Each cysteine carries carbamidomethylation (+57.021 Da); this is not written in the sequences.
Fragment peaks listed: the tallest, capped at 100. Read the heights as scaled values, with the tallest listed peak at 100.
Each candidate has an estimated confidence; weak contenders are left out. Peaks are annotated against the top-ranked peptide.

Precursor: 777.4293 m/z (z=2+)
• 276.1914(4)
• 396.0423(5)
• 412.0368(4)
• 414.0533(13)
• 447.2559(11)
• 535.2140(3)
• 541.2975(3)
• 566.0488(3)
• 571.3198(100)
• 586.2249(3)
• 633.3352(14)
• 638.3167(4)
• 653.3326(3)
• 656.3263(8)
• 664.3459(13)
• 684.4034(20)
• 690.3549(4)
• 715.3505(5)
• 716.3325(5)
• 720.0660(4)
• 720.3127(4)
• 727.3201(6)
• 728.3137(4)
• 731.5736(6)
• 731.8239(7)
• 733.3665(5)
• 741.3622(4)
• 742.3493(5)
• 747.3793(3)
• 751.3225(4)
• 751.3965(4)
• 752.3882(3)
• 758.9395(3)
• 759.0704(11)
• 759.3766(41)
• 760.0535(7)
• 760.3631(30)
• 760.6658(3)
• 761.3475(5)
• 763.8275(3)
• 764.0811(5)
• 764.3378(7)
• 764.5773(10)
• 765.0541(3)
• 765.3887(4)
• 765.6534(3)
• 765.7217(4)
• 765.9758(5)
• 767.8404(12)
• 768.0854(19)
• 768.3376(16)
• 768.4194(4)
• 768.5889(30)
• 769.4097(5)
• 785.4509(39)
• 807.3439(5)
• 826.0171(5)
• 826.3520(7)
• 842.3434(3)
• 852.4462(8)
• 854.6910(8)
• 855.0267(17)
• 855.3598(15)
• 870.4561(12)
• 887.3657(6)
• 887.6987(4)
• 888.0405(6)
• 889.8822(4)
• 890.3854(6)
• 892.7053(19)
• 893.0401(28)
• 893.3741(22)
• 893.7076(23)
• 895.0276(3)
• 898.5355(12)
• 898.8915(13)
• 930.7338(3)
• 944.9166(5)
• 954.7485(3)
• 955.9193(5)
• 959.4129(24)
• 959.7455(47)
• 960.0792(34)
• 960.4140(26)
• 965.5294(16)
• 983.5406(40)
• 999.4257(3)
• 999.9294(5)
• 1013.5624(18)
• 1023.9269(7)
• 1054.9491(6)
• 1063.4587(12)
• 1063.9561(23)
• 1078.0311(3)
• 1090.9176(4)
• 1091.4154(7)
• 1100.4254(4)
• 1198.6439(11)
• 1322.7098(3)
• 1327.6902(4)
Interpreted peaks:
571.3198: y5+
684.4034: y6+
785.4509: y7+
898.5355: y8+
1013.5624: y9+
1198.6439: y11+
1327.6902: y12+
664.3459: y12++
541.2975: b5+
656.3263: b6+
769.4097: b7+
870.4561: b8+
983.5406: b9+
1322.7098: b12+
638.3167: b6-H2O+
751.3965: b7-H2O+
752.3882: b7-NH3+
852.4462: b8-H2O+
965.5294: b9-H2O+
768.4194: parent-H2O++
Possible peptides:
1. ILEGQDITLPELGR 99%
Elemental formula: C68H116N18O23; Calculated monoisotopic mass: 1552.8461 Da; Precursor error: -1.3 ppm; Share of listed intensity explained: 30%; Backbone bonds with an ion: 8 of 13; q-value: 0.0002; Neutral mass: 1552.844 Da; Stretches of unproven order: G4-Q5, P10-L12, G13-R14

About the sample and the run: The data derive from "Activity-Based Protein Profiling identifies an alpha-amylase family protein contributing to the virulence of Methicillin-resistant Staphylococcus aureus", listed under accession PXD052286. Species: Staphylococcus aureus. Sample conditions: strain: USA300 JE2; material: cells; medium: tryptic soy agar with 100 mM MgCl2; time: 24 h growth; extract: streptavidin enrichment of probe-labelled proteins. Digestion enzyme: trypsin. Measured on LTQ Orbitrap (CID).